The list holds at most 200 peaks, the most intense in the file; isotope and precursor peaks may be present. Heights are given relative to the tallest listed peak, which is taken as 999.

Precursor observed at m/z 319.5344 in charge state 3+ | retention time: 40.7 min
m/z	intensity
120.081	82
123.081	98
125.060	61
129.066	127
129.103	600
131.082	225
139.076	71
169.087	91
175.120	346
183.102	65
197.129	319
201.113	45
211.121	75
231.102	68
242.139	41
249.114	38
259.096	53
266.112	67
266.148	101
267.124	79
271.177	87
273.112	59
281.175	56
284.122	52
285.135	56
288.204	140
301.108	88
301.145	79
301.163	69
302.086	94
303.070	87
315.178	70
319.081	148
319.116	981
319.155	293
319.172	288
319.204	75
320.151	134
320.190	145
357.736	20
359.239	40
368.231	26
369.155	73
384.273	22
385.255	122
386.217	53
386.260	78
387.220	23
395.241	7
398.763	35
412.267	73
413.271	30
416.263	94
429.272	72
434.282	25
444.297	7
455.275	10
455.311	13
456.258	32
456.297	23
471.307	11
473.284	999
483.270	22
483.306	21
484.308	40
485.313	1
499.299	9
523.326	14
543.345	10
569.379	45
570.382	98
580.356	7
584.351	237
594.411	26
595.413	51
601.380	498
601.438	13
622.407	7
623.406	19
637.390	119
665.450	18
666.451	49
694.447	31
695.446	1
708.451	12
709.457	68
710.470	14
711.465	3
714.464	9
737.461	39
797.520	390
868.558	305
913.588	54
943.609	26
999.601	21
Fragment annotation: y1 +R = 175.120, y2 +L = 288.204, y3 +A = 359.239, y4 +G = 416.263, y5 +G = 473.284, y6 +K = 601.380, y7 +I = 714.464, y7(2+) = 357.736, y2-17 = 271.177, y5-17 = 456.258, y6-17 = 584.351, b5-18 = 523.326
Possible identities:
#1 EIIKGGALR	0.99
PTMs: none
Matched intensity: 26%
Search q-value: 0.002
Neutral mass: 955.581 Da

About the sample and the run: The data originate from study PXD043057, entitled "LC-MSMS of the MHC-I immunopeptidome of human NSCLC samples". The sample analysed here came from Homo sapiens. The peptides were analyzed without enzymatic digestion. Mass spectrometer used: orbitrap.